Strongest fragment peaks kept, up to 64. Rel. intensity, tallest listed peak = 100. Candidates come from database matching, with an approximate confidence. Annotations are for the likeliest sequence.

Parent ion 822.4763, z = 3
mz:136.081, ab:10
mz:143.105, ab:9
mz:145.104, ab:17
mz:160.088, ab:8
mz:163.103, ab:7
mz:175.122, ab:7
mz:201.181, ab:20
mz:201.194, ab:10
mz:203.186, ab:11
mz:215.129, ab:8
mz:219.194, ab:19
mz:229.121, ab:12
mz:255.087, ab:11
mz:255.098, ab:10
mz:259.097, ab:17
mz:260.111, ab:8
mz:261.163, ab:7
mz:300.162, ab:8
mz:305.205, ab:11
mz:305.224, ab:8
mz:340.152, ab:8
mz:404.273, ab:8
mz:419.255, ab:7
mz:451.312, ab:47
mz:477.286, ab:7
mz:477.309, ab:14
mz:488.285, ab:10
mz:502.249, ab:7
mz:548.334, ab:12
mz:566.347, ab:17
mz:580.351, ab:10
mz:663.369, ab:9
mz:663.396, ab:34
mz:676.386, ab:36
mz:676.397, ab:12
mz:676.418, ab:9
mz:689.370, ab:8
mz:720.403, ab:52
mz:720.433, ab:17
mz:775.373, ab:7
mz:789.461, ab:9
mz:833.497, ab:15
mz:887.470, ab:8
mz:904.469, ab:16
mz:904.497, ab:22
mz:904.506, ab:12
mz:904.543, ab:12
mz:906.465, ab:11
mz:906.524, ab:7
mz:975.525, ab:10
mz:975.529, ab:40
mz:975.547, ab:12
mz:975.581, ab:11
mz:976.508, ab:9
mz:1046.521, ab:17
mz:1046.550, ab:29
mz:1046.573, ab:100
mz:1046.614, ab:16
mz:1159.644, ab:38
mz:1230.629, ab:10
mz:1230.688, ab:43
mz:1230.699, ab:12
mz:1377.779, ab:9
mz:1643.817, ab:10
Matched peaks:
451.312,y1
488.285,y7 2+
548.334,b3
566.347,y2
663.396,y3
676.397,b4
720.433,y4
833.497,y5
887.470,b6-NH3
904.506,b6
904.543,y6
975.547,b7
975.581,y7
1046.573,b8
1159.644,b9
1230.699,b10
1377.779,b11
Peptide matches: {"(+304.21)-TAAQLDAALAFLAAIGPDK(+304.21)": "99%"}
Modified residues: an iTRAQ 8-plex tag on the N-terminus and an iTRAQ 8-plex tag on K19 | Calculated mass: 2464.4151 Da | Precursor error: -3.2 ppm | Intensity explained: 37% | Bonds covered: 15 of 18 | Precursor neutral mass: 2464.407 Da

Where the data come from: Species sampled: Arachis hypogaea. Recorded for this sample: run type: fraction series; material: shell; extract: high-pH reversed-phase peptide fraction; itraq channels: mixed treatment conditions. Digestion was done with trypsin. The data come from TripleTOF 5600.